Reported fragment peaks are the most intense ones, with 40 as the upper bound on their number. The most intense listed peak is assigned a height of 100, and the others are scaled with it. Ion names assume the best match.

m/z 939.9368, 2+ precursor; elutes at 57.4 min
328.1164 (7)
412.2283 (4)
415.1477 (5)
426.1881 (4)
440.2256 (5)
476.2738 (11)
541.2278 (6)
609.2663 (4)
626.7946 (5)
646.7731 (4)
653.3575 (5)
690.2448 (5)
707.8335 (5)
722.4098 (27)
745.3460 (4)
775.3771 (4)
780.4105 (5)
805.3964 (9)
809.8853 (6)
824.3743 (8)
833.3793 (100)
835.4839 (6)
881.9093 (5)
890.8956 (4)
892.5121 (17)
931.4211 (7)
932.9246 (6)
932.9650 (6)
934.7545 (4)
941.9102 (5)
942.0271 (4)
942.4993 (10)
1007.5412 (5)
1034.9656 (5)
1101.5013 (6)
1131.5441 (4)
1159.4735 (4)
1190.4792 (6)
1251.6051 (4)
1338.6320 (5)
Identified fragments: 476.2738 (y4), 722.4098 (y6 +FV), 835.4839 (y7 +I), 892.5121 (y8 +G), 1007.5412 (y9 +D), 1251.6051 (y11 +ED), 1338.6320 (y12 +S), 833.3793 (y15^2+ +PDD), 541.2278 (b5), 824.3743 (y15-H2O^2+), 931.4211 (parent-NH3^2+), 328.1164 (int. PDD), 415.1477 (int. PDDS)
Assignment: VNPDDSEDDGIFVTEVK
Reliability: 0.99
Modifications: none | Chemical formula: C80H123N19O33 | Mass error: +3.2 ppm | Share of listed intensity explained: 60% | Bond coverage: 8 of 16 | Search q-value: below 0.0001 | Neutral mass: 1877.859 Da

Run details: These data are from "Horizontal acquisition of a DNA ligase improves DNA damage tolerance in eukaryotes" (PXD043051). Organism: Adineta vaga. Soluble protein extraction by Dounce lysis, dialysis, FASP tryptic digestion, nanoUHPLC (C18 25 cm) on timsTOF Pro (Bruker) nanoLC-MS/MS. Recorded for this sample: material: whole animal soluble protein extract. Protein digestion was performed with trypsin. Mass spectrometer used: timsTOF Pro.